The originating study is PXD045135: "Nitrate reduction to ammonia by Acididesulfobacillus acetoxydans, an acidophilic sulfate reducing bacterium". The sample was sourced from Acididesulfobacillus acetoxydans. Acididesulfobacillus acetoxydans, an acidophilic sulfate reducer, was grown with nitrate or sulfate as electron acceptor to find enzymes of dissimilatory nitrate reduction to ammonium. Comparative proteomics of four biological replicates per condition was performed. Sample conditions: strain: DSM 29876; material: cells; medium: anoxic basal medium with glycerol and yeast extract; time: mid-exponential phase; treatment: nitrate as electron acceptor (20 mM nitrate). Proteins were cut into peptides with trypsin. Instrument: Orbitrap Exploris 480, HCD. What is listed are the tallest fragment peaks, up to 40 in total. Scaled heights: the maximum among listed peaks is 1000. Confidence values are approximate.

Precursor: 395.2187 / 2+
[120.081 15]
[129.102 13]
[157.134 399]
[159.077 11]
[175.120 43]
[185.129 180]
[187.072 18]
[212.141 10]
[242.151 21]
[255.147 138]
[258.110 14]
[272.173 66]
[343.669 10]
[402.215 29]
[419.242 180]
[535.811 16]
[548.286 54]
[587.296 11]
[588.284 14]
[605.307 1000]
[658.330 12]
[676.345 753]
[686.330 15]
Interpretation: LAGEFPR (99%)
Mods: none
Elemental formula: C36H56N10O10
Calculated mass: 788.4181 Da
Matched intensity: 98%
Backbone bonds with an ion: 6 of 6
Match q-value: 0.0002
Protein: Metallo-beta-lactamase super protein (DEACI_0683, A0A8S0WLJ8)
Protein's organism: Acididesulfobacillus acetoxydans
Stretches of unproven order: none
Interpreted peaks: immonium F 120.081, a2 157.134, internal GE-CO 159.077, y1 175.120, b2 185.129, internal GE 187.072, b3 242.151, y2-NH3 255.147, internal AGE 258.110, y2 272.173, y3-NH3 402.215, y3 419.242, y4 548.286, y5-H2O 587.296, y5-NH3 588.284, y5 605.307, y6-H2O 658.330, y6 676.345